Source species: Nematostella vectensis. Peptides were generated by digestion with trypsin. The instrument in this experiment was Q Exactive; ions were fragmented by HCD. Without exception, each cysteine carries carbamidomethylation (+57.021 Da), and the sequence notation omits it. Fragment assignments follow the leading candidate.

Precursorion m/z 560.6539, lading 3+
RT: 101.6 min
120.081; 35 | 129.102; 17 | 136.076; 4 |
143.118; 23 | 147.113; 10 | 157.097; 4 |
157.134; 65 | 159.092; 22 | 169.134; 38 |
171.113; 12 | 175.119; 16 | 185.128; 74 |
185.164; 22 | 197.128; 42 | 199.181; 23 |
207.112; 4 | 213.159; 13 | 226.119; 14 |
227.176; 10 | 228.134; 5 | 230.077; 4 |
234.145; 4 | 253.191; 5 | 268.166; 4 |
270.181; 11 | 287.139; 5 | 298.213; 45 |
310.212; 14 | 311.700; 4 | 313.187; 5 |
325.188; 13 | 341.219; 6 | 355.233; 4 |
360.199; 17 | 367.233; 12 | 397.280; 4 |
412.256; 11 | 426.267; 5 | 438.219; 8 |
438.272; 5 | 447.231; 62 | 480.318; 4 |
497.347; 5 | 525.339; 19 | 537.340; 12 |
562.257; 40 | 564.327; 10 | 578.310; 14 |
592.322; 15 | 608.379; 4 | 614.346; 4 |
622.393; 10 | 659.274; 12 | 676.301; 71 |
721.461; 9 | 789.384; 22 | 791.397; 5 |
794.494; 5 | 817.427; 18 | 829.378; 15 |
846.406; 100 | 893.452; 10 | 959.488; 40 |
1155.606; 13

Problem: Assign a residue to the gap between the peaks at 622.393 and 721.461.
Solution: The observed gap, 99.068, agrees with the residue mass of valine (V), 99.068.

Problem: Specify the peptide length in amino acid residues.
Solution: The peptide has 18 residues.

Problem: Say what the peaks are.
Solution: 175.12 y1; 360.20 y4; 447.23 y5; 562.26 y6; 676.30 y7; 789.38 y8; 846.41 y9; 959.49 y10; 1155.61 y12; 578.31 y12^2; 185.13 b2; 298.21 b3; 397.28 b4; 525.34 b6; 622.39 b7; 721.46 b8; 659.27 y7-17; 829.38 y9-17; 157.13 a2; 497.35 a6; 129.10 internal VG-28; 143.12 internal IG-28; 157.10 internal VG; 169.13 internal PV-28; 171.11 internal IG; 185.16 internal LV-28; 197.13 internal PV; 199.18 internal LL-28; 213.16 internal LV; 226.12 internal GAP; 227.18 internal LL; 228.13 internal LN; 230.08 internal ND; 268.17 internal APV; 270.18 internal LVG; 310.21 internal PVI; 325.19 internal VGAP; 341.22 internal LVGA; 367.23 internal PVIG; 480.32 internal PVIGL

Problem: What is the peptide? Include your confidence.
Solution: ALLVGAPVIGLNDSGGAR (99%)